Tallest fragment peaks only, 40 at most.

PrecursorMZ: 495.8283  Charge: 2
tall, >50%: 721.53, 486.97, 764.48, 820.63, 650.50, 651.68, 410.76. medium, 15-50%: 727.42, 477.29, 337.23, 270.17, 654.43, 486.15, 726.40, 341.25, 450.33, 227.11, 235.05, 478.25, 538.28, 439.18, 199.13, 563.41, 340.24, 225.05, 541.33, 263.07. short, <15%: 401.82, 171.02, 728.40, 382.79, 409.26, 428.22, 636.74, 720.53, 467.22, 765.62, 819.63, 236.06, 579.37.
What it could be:
  GLVASLISVK(+4.03) - 0.99
Calculated mass: 989.6423 Da | Error: -0.2 ppm | Cleavages seen: 6 of 9 | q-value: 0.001 | Protein match: Structural maintenance of chromosomes protein 2 (SMC2, O95347) | Residues: 524-533 | Residues the ladder does not order: G1-L2, S8-K10
Fragment annotation:
mz,ion
337.23,y3
450.33,y4
563.41,y5
650.50,y6
721.53,y7
820.63,y8
410.76,y8^2
171.02,b2
270.17,b3
341.25,b4
428.22,b5
541.33,b6
654.43,b7
486.97,precursor-18^2

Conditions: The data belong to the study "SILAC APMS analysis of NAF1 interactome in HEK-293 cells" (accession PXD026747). The sample was taken from Homo sapiens. The sample: strain: Flp-In T-REx 293; material: cells; time: 3 h induction. Cleaved with trypsin. The mass spectrometer was LTQ Orbitrap Elite. MS2 resolution: low (0.5 m/z tolerance).